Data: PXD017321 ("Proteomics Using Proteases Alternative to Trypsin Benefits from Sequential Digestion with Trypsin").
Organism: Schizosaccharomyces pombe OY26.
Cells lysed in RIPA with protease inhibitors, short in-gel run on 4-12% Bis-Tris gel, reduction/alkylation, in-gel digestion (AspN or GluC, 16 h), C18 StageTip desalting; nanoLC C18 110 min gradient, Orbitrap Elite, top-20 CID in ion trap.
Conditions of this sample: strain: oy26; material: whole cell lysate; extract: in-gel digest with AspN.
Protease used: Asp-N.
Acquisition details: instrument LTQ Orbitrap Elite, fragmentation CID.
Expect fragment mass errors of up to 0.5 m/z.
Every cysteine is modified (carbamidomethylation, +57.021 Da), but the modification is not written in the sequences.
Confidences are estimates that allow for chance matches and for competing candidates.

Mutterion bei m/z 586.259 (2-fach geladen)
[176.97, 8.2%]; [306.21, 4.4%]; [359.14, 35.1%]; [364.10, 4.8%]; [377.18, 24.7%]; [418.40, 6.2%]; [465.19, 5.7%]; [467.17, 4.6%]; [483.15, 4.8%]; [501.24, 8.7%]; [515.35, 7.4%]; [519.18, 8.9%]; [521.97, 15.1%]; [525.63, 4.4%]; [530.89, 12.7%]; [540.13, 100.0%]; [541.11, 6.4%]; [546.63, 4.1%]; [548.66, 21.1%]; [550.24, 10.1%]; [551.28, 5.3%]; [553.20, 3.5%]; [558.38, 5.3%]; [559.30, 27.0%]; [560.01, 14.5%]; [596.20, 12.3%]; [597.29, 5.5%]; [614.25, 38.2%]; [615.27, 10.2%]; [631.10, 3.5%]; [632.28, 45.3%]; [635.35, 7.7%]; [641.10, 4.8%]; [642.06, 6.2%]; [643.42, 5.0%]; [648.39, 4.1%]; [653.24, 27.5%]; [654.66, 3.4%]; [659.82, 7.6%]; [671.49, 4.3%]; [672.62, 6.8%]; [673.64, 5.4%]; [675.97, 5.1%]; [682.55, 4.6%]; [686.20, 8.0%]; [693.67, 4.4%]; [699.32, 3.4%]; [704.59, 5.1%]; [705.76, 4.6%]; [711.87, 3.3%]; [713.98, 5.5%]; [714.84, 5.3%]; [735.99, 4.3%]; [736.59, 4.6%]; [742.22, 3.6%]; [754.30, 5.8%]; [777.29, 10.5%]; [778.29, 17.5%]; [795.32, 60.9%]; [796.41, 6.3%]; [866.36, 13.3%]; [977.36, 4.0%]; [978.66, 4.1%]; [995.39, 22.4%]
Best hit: DSNTTLYAETG
Estimated probability: 99%
Mods: none
Molecular formula: C48H74N12O22
Calculated mass: 1170.5041 Da
Explained intensity: 60%
Cleavages seen: 6 of 10
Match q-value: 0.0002
Observed mass: 1170.503 Da
Order taken from the database: D1-T4, T10-G11
Annotation:
y2: 176.97
y3: 306.21
y4: 377.18
y5: 540.13
y6: 653.24
y7: 754.30
b5: 519.18
b6: 632.28
b7: 795.32
b8: 866.36
b9: 995.39
y4-H2O: 359.14
y6-H2O: 635.35
b5-H2O: 501.24
b6-H2O: 614.25
b7-H2O: 777.29
b7-NH3: 778.29
b9-H2O: 977.36
y5 iso1: 541.11
b7 iso1: 796.41